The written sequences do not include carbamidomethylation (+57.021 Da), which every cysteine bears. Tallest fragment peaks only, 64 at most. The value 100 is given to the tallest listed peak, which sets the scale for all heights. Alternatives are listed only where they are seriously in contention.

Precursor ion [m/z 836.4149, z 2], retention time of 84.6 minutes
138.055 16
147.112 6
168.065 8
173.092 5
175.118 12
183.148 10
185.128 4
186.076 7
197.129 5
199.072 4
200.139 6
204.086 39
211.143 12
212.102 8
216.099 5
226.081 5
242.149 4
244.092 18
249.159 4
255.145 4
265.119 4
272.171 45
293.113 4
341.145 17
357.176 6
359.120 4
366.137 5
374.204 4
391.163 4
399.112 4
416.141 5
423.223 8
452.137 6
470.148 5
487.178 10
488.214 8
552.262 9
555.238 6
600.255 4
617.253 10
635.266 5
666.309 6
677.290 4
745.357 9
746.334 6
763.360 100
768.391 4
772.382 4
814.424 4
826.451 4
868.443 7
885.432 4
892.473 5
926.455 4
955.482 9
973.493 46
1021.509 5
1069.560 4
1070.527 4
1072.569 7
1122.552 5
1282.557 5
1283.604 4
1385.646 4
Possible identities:
* NEDGALVPIPNEFEK	99%
Modifications: none
Precursor mass error: +0.0 ppm
Intensity explained: 58%
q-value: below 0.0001
Precursor neutral mass: 1670.815 Da
Fragment matches:
138.055 16 ?
147.112 6 y1+
168.065 8 ?
173.092 5 ?
175.118 12 ?
183.148 10 int PI-CO
185.128 4 int AL
186.076 7 ?
197.129 5 int VP
199.072 4 ?
200.139 6 ?
204.086 39 ?
211.143 12 int PI
212.102 8 int PN
216.099 5 a2+
226.081 5 b2-H2O+
242.149 4 int GAL
244.092 18 b2+
249.159 4 ?
255.145 4 ?
265.119 4 ?
272.171 45 ?
293.113 4 ?
341.145 17 int PNE
357.176 6 int DGAL
359.120 4 b3+
366.137 5 ?
374.204 4 ?
391.163 4 int NEF
399.112 4 b4-NH3+
416.141 5 b4+
423.223 8 y3+
452.137 6 ?
470.148 5 b5-NH3+
487.178 10 b5+
488.214 8 int PNEF
552.262 9 y4+
555.238 6 ?
600.255 4 b6+
617.253 10 int PNEFE
635.266 5 ?
666.309 6 y5+
677.290 4 ?
745.357 9 y6-H2O+
746.334 6 y6-NH3+
763.360 100 y6+
768.391 4 ?
772.382 4 ?
814.424 4 ?
826.451 4 ?
868.443 7 ?
885.432 4 ?
892.473 5 ?
926.455 4 ?
955.482 9 y8-H2O+
973.493 46 y8+
1021.509 5 ?
1069.560 4 ?
1070.527 4 ?
1072.569 7 y9+
1122.552 5 ?
1282.557 5 ?
1283.604 4 ?
1385.646 4 ?

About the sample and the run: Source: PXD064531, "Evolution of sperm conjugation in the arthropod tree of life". The study traces how sperm conjugation evolved across arthropods and uses comparative proteomics of spermatostyles (sperm conjugate structures) from true bugs to test for molecular convergence with beetles. Spermatostyles pooled from several males were prepared in two replicate samples per species, each split into four gel slices. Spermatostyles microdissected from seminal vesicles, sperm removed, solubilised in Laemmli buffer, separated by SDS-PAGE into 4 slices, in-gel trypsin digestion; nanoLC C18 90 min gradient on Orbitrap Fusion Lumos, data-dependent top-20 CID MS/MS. Experimental condition: organism: Cuerna striata; material: spermatostyles (pooled from several males); extract: SDS-PAGE gel slice, in-gel tryptic digest; fraction: gel slice 2. Protease used: trypsin. The data come from Orbitrap Fusion Lumos.